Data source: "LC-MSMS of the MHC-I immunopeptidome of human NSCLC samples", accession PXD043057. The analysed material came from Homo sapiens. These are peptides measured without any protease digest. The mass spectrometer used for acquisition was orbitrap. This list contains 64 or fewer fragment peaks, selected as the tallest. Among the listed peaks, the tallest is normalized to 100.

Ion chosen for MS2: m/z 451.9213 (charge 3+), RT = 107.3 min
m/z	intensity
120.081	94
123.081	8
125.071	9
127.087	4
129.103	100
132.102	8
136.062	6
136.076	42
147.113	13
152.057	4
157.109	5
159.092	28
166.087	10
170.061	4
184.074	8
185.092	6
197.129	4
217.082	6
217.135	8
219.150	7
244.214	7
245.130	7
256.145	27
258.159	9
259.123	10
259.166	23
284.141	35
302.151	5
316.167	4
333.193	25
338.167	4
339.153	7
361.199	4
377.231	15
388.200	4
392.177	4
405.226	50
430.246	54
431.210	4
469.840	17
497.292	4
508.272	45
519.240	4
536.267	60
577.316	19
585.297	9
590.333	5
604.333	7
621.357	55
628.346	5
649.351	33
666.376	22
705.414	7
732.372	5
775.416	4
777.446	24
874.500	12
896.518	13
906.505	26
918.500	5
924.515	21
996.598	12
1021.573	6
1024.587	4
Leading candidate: RTFMIKFPWK - 0.99
Monoisotopic mass: 1352.7427 Da
Precursor mass error: -0.5 ppm
Matched intensity: 73%
Bond coverage: 8 of 9
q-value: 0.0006
Protein: Spatacsin (SPG11, Q96JI7)
Protein positions: 651-660
Protein's organism: Homo sapiens
Residues the ladder does not order: R1-T2
Annotation:
mz,ion
120.081,immonium F
129.103,y1-H2O
147.113,y1
159.092,immonium W
217.135,FP-CO internal
245.130,FP internal
256.145,PW-CO internal
258.159,b2
284.141,PW internal
316.167,y2-NH3
333.193,y2
377.231,a3
388.200,b3-NH3
405.226,b3
430.246,y3
431.210,FPW internal
508.272,a4
519.240,b4-NH3
536.267,b4
577.316,y4
604.333,b9^2+
621.357,a5
649.351,b5
705.414,y5
777.446,b6
896.518,a7
906.505,b7-H2O
924.515,b7
1021.573,b8